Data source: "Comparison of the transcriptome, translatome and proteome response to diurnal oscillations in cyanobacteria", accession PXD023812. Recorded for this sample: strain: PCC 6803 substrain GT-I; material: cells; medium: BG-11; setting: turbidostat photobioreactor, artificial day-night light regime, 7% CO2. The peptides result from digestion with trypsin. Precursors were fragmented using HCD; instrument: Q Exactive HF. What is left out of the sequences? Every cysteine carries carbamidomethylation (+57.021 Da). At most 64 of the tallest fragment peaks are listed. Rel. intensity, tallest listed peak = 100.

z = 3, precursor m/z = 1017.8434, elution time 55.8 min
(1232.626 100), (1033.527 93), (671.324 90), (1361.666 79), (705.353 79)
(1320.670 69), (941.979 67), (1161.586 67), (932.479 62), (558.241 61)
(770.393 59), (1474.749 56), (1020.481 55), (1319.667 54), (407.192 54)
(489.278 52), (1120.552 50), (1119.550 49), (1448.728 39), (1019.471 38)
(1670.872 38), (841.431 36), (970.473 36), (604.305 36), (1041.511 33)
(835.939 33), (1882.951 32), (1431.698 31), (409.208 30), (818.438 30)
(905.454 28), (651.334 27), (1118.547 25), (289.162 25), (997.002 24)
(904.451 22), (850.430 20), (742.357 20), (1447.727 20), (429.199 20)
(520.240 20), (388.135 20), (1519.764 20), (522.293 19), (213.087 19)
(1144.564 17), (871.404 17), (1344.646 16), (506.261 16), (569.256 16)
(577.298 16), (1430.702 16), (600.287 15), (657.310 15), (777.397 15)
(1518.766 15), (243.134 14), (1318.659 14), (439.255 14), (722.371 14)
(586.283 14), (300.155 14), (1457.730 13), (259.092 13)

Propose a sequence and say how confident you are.
AVEEEIVAEAQPDPVLEAQTNLTDSINR, probability 0.99

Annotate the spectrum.
y2	289.16
y4	489.28
y5	604.31
y6	705.35
y7	818.44
y8	932.48
y9	1033.53
y10	1161.59
y11	1232.63
y12	1361.67
y13	1474.75
y15	1670.87
y15++	835.94
y17	1882.95
y17++	941.98
b3	300.16
b4	429.20
b5	558.24
b6	671.32
b7	770.39
b8	841.43
b9	970.47
b10	1041.51
y10-NH3	1144.56
y12-NH3	1344.65
y13-NH3	1457.73
y18-H2O++	997.00
internal PD	213.09
internal EI	243.13
internal EE	259.09
internal EEE	388.14
internal PDPV	409.21
internal PVLE	439.26
internal PDPVL	522.29
internal PDPVLE	651.33

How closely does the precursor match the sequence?
Using the theoretical m/z of 1017.8421, one obtains an error of +1.3 ppm.

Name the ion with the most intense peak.
m/z 1232.626 is labelled y11, which refers to the last 11 residues (AQTNLTDSINR), charge 1+.